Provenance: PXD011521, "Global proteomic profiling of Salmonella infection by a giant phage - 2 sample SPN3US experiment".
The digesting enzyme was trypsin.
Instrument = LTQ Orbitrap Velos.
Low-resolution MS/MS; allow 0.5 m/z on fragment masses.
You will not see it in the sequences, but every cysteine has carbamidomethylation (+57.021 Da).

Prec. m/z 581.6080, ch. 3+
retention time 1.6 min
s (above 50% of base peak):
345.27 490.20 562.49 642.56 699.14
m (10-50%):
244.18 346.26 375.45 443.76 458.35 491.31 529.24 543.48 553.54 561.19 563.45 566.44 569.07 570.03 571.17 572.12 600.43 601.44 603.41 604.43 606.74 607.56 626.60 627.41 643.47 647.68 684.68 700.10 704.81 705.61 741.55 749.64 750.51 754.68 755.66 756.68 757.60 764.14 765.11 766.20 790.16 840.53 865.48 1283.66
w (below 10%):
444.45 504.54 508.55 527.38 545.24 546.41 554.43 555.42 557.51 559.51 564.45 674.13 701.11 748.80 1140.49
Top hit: DVDQQYLDYLDSLR
Confidence in the match: high
Competing matches: -
Mods: none; Formula: C76H115N19O28; Calculated monoisotopic mass: 1741.8159 Da; Matched intensity: 13%; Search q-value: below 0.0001
Identified fragments: 490.20 y4; 627.41 b10++; 603.41 y5; 491.31 y4 M+1; 375.45 y3 or b6++; 458.35 b4; 604.43 y5 M+1; 1140.49 b9